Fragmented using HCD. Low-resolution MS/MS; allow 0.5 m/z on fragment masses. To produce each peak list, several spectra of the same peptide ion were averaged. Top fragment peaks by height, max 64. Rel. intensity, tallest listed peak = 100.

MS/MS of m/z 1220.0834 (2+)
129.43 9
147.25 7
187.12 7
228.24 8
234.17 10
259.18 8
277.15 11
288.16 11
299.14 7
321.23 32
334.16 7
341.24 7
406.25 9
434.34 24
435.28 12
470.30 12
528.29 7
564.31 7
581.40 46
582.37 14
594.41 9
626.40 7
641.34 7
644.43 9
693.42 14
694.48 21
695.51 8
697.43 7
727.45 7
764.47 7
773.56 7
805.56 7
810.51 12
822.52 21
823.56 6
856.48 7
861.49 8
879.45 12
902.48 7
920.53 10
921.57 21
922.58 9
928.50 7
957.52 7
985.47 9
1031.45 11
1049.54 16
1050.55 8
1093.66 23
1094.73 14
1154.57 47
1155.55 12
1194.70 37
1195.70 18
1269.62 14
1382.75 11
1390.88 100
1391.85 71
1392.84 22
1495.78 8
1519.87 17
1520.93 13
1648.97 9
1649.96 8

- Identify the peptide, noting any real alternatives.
  VAGETGEM[Oxidation]EEPVTGDVQIFLSSK
Probability: 0.99

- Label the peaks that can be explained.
  147.25,y1
234.17,y2
321.23,y3
434.34,y4
581.40,y5
694.48,y6
822.52,y7
921.57,y8
1093.66,y10
1194.70,y11
1390.88,y13
1519.87,y14
1648.97,y15
228.24,b3
644.43,b7
920.53,b9
1049.54,b10
564.31,y5-17
805.56,y7-17
626.40,b7-18
773.56,b8-18
902.48,b9-18
1031.45,b10-18
582.37,y5 M+1
695.51,y6 M+1
823.56,y7 M+1
922.58,y8 M+1
1050.55,b10 M+1
1094.73,y10 M+1
1195.70,y11 M+1
1391.85,y13 M+1
1520.93,y14 M+1
1649.96,y15 M+1

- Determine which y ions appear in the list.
  y1, y2, y3, y4, y5, y6, y7, y8, y10, y11, y13, y14 and y15.